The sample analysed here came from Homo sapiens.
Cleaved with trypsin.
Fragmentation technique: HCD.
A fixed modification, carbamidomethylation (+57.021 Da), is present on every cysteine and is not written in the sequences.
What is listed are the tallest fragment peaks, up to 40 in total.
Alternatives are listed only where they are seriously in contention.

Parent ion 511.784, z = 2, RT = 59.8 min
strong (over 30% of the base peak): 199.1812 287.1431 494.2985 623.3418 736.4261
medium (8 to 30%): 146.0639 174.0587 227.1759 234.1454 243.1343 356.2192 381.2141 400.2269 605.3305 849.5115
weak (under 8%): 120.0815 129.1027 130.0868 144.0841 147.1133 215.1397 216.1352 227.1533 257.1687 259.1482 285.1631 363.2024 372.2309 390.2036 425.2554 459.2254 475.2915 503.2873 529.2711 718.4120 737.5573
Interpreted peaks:
y1	147.11
y2	234.15
y3	381.21
y4	494.30
y5	623.34
y6	736.43
y7	849.51
y7^2	425.26
b1	174.06
b2	287.14
b3	400.23
b4	529.27
y1-H2O	129.10
y1-NH3	130.09
y2-H2O	216.14
y3-H2O	363.20
y5-H2O	605.33
y6-H2O	718.41
a1	146.06
a2	259.15
a3	372.23
internal IL-CO	199.18
internal LE-CO	215.14
internal IL	227.18
internal LE	243.13
internal ILE	356.22
internal ELF	390.20
internal LELF	503.29
Imm-F	120.08
Potential peptides: {"[+42.0106]-MILELFSK": 0.99}
Modified residues: acetylation on the N-terminus | Formula: C48H79N9O13S | Monoisotopic mass: 1021.5518 Da | Matched intensity: 98% | Protein's organism: Homo sapiens | Neutral mass: 1021.553 Da